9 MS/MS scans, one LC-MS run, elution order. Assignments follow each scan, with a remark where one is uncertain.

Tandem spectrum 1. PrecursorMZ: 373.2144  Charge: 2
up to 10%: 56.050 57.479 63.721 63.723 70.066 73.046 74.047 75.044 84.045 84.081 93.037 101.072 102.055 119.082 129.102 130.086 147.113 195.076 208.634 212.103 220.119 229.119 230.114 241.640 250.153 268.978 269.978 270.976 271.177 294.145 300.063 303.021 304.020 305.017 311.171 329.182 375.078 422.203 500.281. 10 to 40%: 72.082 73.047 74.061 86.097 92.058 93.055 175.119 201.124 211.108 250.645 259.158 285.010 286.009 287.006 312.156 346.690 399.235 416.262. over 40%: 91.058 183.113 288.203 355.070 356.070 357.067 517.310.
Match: SIEAGLR, probability 45%
Measured neutral mass: 744.414 Da
Peak identities: 175.119: y1 | 288.203: y2 | 416.262: y4 | 208.634: y4 2+ | 201.124: b2 | 271.177: y2-NH3 | 399.235: y4-NH3 | 183.113: b2-H2O | 312.156: b3-H2O | 84.045: Imm-E-H2O | 86.097: Imm-L/I | 102.055: Imm-E

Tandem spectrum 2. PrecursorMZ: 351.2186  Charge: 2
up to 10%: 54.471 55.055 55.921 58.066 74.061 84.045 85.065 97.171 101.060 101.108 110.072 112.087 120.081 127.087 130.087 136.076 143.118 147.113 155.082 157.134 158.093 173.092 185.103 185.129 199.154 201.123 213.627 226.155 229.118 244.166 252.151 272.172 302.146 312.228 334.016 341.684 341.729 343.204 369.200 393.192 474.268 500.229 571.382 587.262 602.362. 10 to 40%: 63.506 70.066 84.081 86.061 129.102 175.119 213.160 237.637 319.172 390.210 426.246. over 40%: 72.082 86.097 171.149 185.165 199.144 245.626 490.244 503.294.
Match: VVLASGR, probability 70%
Measured neutral mass: 700.423 Da
Peak identities: 175.119: y1 | 319.172: y3 | 390.210: y4 | 503.294: y5 | 252.151: y5 2+ | 602.362: y6 | 199.144: b2 | 312.228: b3 | 158.093: y1-NH3 | 302.146: y3-NH3 | 171.149: a2 | 157.134: int. LA-CO | 185.129: int. LA | 185.165: int. VL-CO | 213.160: int. VL | 72.082: Imm-V | 86.097: Imm-L/I | 112.087: Imm-R-NH3

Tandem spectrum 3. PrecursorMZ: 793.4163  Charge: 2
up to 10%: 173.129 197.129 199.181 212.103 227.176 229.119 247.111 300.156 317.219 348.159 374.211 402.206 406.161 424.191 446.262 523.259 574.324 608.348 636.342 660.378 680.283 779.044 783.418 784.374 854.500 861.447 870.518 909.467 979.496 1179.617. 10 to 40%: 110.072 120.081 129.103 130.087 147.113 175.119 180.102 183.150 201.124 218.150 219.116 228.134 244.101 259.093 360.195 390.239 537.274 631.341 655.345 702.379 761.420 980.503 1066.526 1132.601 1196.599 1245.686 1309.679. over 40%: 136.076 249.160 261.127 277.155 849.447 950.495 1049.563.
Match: unidentified
Measured neutral mass: 1584.818 Da

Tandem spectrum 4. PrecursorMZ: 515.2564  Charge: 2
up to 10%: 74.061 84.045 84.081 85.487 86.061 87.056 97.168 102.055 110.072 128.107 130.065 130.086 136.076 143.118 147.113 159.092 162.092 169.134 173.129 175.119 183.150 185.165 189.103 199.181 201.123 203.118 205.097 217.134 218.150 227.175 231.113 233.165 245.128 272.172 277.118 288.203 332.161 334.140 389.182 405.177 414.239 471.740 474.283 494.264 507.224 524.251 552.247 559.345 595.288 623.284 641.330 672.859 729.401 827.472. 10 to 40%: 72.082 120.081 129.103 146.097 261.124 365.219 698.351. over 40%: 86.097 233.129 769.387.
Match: unassigned
Measured neutral mass: 1028.498 Da

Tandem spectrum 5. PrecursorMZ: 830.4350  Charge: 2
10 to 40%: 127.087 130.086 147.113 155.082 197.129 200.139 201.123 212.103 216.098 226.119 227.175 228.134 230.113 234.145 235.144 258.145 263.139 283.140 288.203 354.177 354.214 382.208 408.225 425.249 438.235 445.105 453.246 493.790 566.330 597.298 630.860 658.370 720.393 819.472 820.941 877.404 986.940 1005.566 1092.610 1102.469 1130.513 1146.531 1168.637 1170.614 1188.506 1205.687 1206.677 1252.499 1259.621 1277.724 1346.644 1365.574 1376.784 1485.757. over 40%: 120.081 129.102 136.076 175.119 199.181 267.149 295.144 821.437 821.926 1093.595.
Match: VYTQYSVVIQAFNK, probability 75%
Measured neutral mass: 1658.855 Da
Peak identities: 147.113: y1 | 408.225: y3 | 819.472: y7 | 1005.566: y9 | 1168.637: y10 | 263.139: b2 | 129.102: y1-H2O | 130.086: y1-NH3 | 235.144: a2 | 821.437: prec-H2O 2+ | 821.926: prec-NH3 2+ | 120.081: Imm-F | 136.076: Imm-Y

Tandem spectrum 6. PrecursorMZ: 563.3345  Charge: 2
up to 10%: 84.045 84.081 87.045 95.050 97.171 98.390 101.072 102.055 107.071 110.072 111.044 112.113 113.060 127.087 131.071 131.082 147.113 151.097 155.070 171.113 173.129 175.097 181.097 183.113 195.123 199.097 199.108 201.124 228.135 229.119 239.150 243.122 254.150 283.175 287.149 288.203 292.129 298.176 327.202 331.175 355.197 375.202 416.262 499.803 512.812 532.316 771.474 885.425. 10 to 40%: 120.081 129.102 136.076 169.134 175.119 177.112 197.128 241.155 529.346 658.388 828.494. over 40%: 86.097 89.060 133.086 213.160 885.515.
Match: none found
Measured neutral mass: 1124.654 Da

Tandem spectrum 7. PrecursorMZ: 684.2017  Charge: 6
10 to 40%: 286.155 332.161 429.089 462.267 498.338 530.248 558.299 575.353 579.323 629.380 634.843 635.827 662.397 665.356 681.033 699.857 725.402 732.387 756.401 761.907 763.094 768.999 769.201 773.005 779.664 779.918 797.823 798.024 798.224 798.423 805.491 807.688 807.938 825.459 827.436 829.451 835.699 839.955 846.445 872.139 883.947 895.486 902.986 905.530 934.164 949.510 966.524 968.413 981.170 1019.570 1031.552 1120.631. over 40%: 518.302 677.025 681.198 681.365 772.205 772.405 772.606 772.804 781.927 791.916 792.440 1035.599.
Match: not identified
Measured neutral mass: 4099.167 Da

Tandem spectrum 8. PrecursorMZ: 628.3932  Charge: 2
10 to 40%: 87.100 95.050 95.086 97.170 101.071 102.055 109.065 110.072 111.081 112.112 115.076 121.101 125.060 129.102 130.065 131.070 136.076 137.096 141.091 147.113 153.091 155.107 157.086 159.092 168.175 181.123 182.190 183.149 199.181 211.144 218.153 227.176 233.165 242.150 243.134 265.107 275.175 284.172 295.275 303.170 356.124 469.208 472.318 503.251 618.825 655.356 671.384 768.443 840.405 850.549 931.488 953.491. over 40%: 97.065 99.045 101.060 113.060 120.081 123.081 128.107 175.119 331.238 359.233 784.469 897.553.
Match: no reliable match
Measured neutral mass: 1254.772 Da

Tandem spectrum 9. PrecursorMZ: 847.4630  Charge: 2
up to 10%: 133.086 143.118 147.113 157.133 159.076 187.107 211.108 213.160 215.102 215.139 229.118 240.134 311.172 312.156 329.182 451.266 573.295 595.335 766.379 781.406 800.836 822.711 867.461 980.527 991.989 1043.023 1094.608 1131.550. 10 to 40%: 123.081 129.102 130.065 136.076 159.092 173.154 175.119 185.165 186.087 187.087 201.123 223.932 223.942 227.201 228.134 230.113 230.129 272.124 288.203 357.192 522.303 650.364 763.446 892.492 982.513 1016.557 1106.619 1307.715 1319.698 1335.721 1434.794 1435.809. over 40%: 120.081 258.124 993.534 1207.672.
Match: none found
Measured neutral mass: 1692.911 Da
Seems to contain ions of: AWVQTLTELQAYIR (2+), giving 175.119: y1 | 258.124: b2 | 288.203: y2 | 357.192: b3 | 451.266: y3 | 522.303: y4 | 650.364: y5 | 763.446: y6 | 892.492: y7 | 993.534: y8 | 1106.619: y9 | 1207.672: y10 | 1335.721: y11 | 1434.794: y12

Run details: Species: Drosophila melanogaster. Sample conditions: strain: S2R+; material: cells; genotype: control knockdown (lacZ dsRNA). Peptides were generated by digestion with trypsin. MS2 spectra: HCD, acquired on Q Exactive Plus.